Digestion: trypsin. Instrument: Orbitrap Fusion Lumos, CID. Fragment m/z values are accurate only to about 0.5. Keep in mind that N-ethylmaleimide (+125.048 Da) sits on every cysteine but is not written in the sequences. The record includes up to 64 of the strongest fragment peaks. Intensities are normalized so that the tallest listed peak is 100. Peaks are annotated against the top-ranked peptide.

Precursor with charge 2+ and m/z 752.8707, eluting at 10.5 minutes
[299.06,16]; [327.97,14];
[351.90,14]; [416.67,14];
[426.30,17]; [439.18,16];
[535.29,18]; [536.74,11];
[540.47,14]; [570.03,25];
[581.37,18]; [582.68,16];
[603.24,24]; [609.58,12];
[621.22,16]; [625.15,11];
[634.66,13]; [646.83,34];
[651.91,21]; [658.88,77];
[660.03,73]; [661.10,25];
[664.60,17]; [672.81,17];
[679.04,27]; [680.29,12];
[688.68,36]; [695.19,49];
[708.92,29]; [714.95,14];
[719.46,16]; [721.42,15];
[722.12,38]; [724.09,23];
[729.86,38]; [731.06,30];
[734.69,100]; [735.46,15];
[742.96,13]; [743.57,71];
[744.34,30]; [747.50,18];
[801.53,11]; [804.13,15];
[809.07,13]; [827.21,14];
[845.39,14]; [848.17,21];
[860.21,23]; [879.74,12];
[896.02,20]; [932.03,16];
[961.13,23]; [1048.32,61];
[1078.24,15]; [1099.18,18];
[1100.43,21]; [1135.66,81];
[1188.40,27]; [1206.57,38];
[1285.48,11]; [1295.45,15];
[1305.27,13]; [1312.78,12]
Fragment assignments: [(1135.66, "y11"), (743.57, "precursor-H2O++"), (1048.32, "y10"), (1206.57, "y12"), (1188.40, "y12-H2O"), (603.24, "y5"), (961.13, "y9"), (860.21, "y8"), (299.06, "b3"), (439.18, "b5-H2O"), (351.90, "b4-H2O"), (827.21, "b9-H2O"), (845.39, "b9")]
Proposed sequence: LGQASSTLSGGENQR
Confidence: near certain, 99%
Monoisotopic mass: 1503.7277 Da
Precursor error: -0.6 ppm
Explained intensity: 26%
Stretches of unproven order: L1-Q3, L8-S9, G11-R15